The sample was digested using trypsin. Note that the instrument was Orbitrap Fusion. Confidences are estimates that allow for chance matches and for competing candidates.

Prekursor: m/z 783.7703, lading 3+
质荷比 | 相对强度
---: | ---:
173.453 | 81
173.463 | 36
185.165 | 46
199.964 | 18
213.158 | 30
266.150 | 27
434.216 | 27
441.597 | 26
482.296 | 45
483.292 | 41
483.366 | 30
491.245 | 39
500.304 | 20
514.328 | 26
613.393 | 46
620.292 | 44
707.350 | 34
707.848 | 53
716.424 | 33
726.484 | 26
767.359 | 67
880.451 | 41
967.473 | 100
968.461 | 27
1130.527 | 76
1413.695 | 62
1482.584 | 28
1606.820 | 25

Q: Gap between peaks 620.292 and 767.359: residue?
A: The interval measures 147.067 and matches phenylalanine (F), residue mass 147.068.

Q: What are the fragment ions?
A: 185.165 (a2) | 213.158 (b2) | 434.216 (y4) | 482.296 (b5-18) | 491.245 (y5) | 500.304 (b5) | 613.393 (b6) | 620.292 (y6) | 707.350 (y13^2) | 707.848 (y13^2 iso1) | 726.484 (b7) | 767.359 (y7) | 880.451 (y8) | 967.473 (y9) | 1130.527 (y10) | 1413.695 (y13) | 1606.820 (y15-17)

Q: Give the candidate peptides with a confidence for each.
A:
1) IVISSLLPLPSVYSLFEGSAEK: very strong, 99%

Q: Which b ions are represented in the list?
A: b2, b5, b6 and b7.

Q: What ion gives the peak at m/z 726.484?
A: m/z 726.484 is assigned as b7, that is, the first 7 residues (IVISSLL), charge 1+.

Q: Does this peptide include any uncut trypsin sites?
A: No.